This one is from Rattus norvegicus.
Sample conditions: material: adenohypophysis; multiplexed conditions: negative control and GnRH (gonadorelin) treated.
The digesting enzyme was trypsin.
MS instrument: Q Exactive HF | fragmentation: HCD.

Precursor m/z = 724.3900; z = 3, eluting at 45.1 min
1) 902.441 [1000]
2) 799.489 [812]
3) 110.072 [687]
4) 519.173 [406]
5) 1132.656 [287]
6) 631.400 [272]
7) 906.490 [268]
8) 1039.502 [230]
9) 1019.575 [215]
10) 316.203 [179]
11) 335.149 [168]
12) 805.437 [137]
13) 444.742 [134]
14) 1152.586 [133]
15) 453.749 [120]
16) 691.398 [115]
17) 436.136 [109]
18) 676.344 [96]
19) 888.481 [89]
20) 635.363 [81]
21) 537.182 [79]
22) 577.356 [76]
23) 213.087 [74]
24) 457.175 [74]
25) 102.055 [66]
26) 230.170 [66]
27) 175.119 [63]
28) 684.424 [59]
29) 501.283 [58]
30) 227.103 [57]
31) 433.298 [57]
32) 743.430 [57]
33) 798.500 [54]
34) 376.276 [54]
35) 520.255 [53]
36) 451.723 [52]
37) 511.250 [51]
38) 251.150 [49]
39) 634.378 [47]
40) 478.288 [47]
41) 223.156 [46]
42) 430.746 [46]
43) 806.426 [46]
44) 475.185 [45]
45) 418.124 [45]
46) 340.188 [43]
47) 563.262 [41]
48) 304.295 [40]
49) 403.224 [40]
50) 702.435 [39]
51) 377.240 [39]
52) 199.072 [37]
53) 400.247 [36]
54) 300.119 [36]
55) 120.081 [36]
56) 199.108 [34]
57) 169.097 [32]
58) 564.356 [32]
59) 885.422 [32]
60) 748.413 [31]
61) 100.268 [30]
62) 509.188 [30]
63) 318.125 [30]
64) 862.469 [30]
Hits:
#1 (tmt)-FTVNNTILHPEIVEC(cam)R (99%)
Elemental formula: C93[13C]4H156N25[15N]O28S; Monoisotopic mass: 2170.1408 Da; Precursor error: +3.4 ppm; Share of listed intensity explained: 58%; Observed mass: 2170.148 Da
Peak identities: {"y1": 175.12, "y2": 335.15, "y4": 563.26, "y5": 676.34, "y7": 902.44, "y7^2+": 451.72, "y8": 1039.50, "y8^2+": 520.26, "y9": 1152.59, "b1": 377.24, "b2": 478.29, "b3": 577.36, "b4": 691.40, "b5": 805.44, "b6": 906.49, "b7": 1019.58, "b8": 1132.66, "b9^2+": 635.36, "b11^2+": 748.41, "y2-17": 318.13, "y7-17": 885.42, "y8-18^2+": 511.25, "b6-18": 888.48, "int. PE-28": 199.11, "int. LH-28": 223.16, "int. PE": 227.10, "int. LH": 251.15, "int. PEI": 340.19, "Imm-E": 102.06, "Imm-H": 110.07, "Imm-F": 120.08, "cleaved tag": 230.17}